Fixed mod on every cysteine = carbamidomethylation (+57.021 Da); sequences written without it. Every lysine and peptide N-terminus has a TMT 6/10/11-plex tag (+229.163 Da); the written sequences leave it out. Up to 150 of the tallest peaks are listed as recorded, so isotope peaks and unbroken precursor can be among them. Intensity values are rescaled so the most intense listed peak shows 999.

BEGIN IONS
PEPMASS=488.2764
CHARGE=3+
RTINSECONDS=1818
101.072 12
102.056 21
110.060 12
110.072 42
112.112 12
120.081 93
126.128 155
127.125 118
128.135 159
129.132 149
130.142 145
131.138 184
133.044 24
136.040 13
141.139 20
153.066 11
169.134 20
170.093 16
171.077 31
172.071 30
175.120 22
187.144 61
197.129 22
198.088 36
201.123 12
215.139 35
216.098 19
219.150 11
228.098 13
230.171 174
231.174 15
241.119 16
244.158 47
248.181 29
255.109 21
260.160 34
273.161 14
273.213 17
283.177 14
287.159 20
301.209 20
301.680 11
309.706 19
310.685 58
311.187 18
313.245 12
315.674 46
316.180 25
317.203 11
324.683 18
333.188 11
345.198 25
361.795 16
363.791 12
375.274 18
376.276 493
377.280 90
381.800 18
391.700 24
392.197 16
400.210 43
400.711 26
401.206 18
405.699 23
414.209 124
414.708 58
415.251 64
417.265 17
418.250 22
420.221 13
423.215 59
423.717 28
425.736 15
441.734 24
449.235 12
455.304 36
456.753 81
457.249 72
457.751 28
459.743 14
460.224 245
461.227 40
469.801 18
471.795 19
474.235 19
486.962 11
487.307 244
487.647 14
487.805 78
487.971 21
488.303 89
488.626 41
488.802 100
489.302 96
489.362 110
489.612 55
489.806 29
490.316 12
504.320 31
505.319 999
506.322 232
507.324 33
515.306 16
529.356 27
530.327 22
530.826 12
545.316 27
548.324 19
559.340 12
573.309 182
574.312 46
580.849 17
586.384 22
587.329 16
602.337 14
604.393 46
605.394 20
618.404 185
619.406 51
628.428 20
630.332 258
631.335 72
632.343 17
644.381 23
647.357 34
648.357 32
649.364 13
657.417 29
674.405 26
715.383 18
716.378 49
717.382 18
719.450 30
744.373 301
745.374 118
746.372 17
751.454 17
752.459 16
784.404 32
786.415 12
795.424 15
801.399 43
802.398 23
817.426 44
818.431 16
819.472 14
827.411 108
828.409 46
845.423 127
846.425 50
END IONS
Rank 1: DDLGNTLEK, 99%
Modifications: only the fixed ones
Calculated monoisotopic mass: 1461.8081 Da
Mass error: -0.5 ppm
Matched intensity: 65%
Bonds covered: 8 of 8
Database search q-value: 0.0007
Protein match: Isoform 2 of Core histone macro-H2A.1 (Macroh2a1, Q9QZQ8-1)
Organism: Mus musculus
Residues the ladder does not order: none
Fragment assignments:
m/z 505.32: y2
m/z 376.28: y1
m/z 744.37: b5
m/z 630.33: b4
m/z 460.22: b2
m/z 487.31: y2-H2O
m/z 506.32: y2 M+1
m/z 618.40: y3
m/z 131.14: reporter ion
m/z 573.31: b3
m/z 230.17: tag ion
m/z 128.14: reporter ion
m/z 126.13: reporter ion
m/z 129.13: reporter ion
m/z 130.14: reporter ion
m/z 845.42: b6
m/z 127.13: reporter ion
m/z 745.37: b5 M+1
m/z 827.41: b6-H2O
m/z 377.28: y1 M+1
m/z 631.34: b4 M+1
m/z 187.14: internal-TL-CO
m/z 619.41: y3 M+1
m/z 846.43: b6 M+1
m/z 716.38: a5
m/z 244.16: y2-H2O²⁺
m/z 574.31: b3 M+1
m/z 828.41: b6-H2O M+1
m/z 817.43: a6
m/z 461.23: b2 M+1
m/z 198.09: internal-NT-H2O
m/z 215.14: internal-TL
m/z 507.32: y2 M+2
m/z 172.07: internal-GN
m/z 719.45: y4
m/z 545.32: a3
m/z 345.20: b1
m/z 197.13: internal-TL-H2O
m/z 102.06: E immonium
m/z 309.71: y3²⁺
m/z 216.10: internal-NT
m/z 717.38: a5 M+1
m/z 632.34: b4 M+2
m/z 746.37: b5 M+2
m/z 818.43: a6 M+1
m/z 231.17: tag ion M+1
m/z 602.34: a4
m/z 317.20: a1

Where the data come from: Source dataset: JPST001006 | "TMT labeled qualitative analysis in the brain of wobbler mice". The sample was taken from Mus musculus. Experimental condition: material: brain; tmt mix: wobbler and wild type; fraction: 5. Digested with trypsin. Mass spectrometer used: Q Exactive.